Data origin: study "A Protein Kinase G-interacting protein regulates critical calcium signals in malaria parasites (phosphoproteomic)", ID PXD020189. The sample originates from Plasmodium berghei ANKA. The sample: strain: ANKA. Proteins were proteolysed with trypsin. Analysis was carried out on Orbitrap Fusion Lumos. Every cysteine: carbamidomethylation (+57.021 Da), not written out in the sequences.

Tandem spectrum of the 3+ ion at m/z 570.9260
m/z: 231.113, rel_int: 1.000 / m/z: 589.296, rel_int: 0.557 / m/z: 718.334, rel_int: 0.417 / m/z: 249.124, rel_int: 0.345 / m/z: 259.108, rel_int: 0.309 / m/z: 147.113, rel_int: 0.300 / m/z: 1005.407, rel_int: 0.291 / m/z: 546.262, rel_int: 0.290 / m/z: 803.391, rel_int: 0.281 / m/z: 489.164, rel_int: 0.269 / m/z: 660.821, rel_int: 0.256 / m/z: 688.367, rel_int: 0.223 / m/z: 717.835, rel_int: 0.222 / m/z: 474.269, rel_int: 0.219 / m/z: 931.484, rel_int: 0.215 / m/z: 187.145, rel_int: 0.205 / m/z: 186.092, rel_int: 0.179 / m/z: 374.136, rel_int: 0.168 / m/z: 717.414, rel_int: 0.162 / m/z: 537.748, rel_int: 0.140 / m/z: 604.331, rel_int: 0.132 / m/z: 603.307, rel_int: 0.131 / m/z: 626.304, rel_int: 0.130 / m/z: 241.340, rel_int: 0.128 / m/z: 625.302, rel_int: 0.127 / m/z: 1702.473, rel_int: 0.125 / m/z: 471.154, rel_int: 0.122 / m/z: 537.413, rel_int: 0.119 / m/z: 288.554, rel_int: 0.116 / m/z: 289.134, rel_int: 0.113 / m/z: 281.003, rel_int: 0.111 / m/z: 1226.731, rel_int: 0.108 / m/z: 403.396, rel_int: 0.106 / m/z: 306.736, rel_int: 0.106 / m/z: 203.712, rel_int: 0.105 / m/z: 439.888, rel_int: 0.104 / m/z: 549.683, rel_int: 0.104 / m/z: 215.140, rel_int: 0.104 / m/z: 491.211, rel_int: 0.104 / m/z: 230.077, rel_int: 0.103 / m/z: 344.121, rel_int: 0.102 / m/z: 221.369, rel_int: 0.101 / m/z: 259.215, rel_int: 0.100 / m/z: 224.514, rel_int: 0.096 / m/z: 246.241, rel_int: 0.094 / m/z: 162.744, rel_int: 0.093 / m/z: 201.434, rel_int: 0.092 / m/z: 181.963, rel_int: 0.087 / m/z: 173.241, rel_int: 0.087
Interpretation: EFDDLCKDVDNNVK
Match confidence: secure
Modified residues: only the fixed ones
Molecular formula: C71H111N19O28S
Calculated monoisotopic mass: 1709.7567 Da
Mass error: -0.3 ppm
Taxon: Plasmodium berghei
Measured neutral mass: 1709.756 Da
What each peak is:
- y1, 147.113
- y4, 474.269
- y5, 589.296
- y6, 688.367
- y7, 803.391
- y8, 931.484
- y9^2+, 546.262
- y12^2+, 717.835
- y9-17^2+, 537.748
- b2-18, 259.108
- b3-18, 374.136
- b4-18, 489.164
- b8-18, 1005.407
- a2, 249.124
- internal-DN, 230.077
- internal-CK, 289.134
- internal-DNN, 344.121